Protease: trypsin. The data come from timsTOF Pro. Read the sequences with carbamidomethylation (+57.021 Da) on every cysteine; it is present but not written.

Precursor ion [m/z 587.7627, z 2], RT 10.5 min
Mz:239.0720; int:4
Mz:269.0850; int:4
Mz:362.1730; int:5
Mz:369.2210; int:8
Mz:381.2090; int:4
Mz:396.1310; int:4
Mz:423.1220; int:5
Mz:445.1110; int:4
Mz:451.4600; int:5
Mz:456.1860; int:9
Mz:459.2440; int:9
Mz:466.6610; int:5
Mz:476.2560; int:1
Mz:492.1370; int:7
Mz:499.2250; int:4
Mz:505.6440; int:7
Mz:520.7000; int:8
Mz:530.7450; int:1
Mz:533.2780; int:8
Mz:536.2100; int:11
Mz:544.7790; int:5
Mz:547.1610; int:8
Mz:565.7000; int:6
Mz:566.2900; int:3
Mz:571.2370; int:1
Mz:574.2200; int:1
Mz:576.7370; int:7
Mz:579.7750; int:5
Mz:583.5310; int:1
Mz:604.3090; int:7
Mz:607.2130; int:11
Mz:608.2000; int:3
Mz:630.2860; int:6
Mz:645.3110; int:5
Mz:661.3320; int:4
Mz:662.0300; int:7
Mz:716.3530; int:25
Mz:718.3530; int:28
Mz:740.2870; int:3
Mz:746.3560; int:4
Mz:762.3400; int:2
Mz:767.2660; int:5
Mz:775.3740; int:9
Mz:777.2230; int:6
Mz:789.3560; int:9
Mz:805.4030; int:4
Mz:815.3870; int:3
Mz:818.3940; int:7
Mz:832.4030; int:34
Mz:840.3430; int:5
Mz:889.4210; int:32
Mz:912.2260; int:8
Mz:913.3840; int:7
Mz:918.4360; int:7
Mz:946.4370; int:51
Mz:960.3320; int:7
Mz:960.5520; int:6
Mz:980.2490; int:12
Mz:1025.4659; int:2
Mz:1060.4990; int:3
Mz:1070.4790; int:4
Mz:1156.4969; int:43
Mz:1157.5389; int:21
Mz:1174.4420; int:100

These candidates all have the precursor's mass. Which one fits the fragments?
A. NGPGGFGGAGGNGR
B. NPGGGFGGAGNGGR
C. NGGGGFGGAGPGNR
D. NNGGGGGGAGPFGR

The answer is D, NNGGGGGGAGPFGR.

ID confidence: 99%
Fragment assignments: 476.2560 y(4), 533.2780 y(5), 604.3090 y(6), 661.3320 y(7), 718.3530 y(8), 775.3740 y(9), 832.4030 y(10), 889.4210 y(11), 946.4370 y(12), 1060.4990 y(13), 530.7450 y(13)^2, 362.1730 y(3)-17, 269.0850 b(3)-17